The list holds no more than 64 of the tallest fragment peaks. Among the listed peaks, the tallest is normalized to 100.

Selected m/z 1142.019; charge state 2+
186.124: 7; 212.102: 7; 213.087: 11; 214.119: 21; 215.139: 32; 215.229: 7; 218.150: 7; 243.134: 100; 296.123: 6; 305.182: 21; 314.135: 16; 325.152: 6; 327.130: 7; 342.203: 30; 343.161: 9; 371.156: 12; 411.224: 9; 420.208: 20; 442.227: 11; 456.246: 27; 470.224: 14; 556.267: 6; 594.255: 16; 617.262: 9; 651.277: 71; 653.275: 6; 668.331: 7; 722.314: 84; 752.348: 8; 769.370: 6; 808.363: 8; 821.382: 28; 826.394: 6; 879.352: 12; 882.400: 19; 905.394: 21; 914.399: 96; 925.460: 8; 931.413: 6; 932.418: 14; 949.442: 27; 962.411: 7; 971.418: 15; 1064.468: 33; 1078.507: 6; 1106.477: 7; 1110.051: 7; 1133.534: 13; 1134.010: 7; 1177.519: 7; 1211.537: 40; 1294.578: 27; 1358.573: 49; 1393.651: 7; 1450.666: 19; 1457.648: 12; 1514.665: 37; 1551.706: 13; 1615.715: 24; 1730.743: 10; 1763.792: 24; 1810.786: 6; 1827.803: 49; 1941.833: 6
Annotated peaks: 218.150 = y2 +AK, 305.182 = y3 +S, 420.208 = y4 +D, 594.255 = y5 +C(+71.04), 651.277 = y6 +G, 722.314 = y7 +A, 821.382 = y8 +V, 949.442 = y9 +Q, 1064.468 = y10 +D, 1211.537 = y11 +F, 1358.573 = y12 +M(+15.99), 1457.648 = y13 +V, 1514.665 = y14 +G, 1615.715 = y15 +T, 808.363 = y15(2+), 1730.743 = y16 +D, 1827.803 = y17 +P, 914.399 = y17(2+), 1941.833 = y18 +N, 971.418 = y18(2+), 243.134 = b2 +LE, 342.203 = b3 +V, 456.246 = b4 +N, 668.331 = b6 +PD, 769.370 = b7 +T, 826.394 = b8 +G, 925.460 = b9 +V, 932.418 = y9-NH3, 1294.578 = y12-CH4SO, 1393.651 = y13-CH4SO, 1450.666 = y14-CH4SO, 1551.706 = y15-CH4SO, 1763.792 = y17-CH4SO, 882.400 = y17-CH4SO(2+), 905.394 = y17-H2O(2+), 962.411 = y18-H2O(2+), 752.348 = b7-NH3, 215.139 = a2, 186.124 = int(VN-CO), 212.102 = int(NP), 213.087 = int(PD), 214.119 = int(VN), 296.123 = int(PDT-H2O), 314.135 = int(PDT), 325.152 = int(EVN-H2O), 327.130 = int(NPD), 343.161 = int(EVN), 371.156 = int(PDTG), 470.224 = int(PDTGV), 617.262 = int(PDTGVM(+15.99))
Call: LEVNPDTGVM(+15.99)FDQVAGC(+71.04)DSAK
Certainty: very likely
Modified residues: oxidation on M10 and propionamide on C17
Molecular formula: C95H151N25O36S2
Calculated monoisotopic mass: 2282.0195 Da
Cleavages seen: 18 of 20
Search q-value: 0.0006
Order not fixed by the main ion series: L1-E2, A20-K21

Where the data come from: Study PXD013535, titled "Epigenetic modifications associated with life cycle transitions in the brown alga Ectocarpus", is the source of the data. Sample origin: Ectocarpus siliculosus. Recorded for this sample: strain: Ec32; material: histones from isolated nuclei; extract: acid-extracted histones, SDS-PAGE gel band, protease digest. Digestion was done with trypsin. Fragmentation was carried out by HCD, with Q Exactive HF-X as the instrument.